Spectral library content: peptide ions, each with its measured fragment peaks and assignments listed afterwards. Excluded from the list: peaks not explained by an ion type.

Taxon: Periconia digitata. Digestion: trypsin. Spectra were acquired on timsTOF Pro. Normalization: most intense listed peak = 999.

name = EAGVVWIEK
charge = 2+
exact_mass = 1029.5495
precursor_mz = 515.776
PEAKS
276.150:114 [y_2]
339.166:86 [b_4-H2O]
389.236:82 [y_3]
575.312:829 [y_4]
674.379:999 [y_5]
830.467:525 [y_7]
901.513:160 [y_8]
END
Certainty: very high

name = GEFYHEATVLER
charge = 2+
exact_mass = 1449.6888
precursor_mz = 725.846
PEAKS
606.262:10 [a_5]
617.354:16 [y_5]
634.256:15 [b_5]
688.393:42 [y_6]
763.300:12 [b_6]
817.436:54 [y_7]
954.492:97 [y_8]
1117.557:47 [y_9]
1264.626:53 [y_10]
1393.664:14 [y_11]
1450.684:999 [p]
END
Certainty: very high